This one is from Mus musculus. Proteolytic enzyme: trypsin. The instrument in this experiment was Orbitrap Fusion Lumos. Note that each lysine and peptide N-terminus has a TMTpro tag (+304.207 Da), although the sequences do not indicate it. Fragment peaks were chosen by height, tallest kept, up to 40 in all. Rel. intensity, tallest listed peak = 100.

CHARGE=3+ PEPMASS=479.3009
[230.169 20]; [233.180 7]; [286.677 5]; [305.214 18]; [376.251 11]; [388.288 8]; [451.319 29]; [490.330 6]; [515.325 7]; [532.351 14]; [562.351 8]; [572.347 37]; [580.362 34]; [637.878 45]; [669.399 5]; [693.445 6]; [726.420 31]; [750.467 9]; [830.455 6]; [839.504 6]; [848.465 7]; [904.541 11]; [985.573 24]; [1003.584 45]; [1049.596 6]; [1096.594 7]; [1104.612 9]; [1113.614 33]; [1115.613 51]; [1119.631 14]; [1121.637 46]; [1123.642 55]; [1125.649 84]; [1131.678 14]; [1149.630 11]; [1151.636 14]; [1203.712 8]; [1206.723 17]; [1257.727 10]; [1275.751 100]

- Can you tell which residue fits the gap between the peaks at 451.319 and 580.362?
  Here the gap is 129.043, a match for glutamate (E) with its residue mass of 129.043.

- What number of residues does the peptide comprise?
  8 residues in total.

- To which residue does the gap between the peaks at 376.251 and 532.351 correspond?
  A residue mass of 156.101, that of arginine (R), matches the observed gap of 156.100.

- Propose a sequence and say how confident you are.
  ARGPGLEK
P(correct): 0.99
Not ruled out: -

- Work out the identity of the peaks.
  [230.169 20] ?; [233.180 7] ?; [286.677 5] b3-NH3++; [305.214 18] whole tag; [376.251 11] b1; [388.288 8] ?; [451.319 29] y1; [490.330 6] ?; [515.325 7] b2-NH3; [532.351 14] b2; [562.351 8] y2-H2O; [572.347 37] b3-NH3; [580.362 34] y2; [637.878 45] ?; [669.399 5] b4-NH3; [693.445 6] y3; [726.420 31] b5-NH3; [750.467 9] y4; [830.455 6] ?; [839.504 6] b6-NH3; [848.465 7] ?; [904.541 11] y6; [985.573 24] b7; [1003.584 45] ?; [1049.596 6] ?; [1096.594 7] ?; [1104.612 9] ?; [1113.614 33] ?; [1115.613 51] ?; [1119.631 14] ?; [1121.637 46] ?; [1123.642 55] ?; [1125.649 84] ?; [1131.678 14] ?; [1149.630 11] ?; [1151.636 14] ?; [1203.712 8] ?; [1206.723 17] ?; [1257.727 10] ?; [1275.751 100] ?

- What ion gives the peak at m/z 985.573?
  m/z 985.573 is due to b7, that is, the first 7 residues (ARGPGLE), charge 1+.

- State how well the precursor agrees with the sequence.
  Using the theoretical m/z of 479.3007, one obtains an error of +0.3 ppm.

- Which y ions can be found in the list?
  y1, y2, y3, y4 and y6.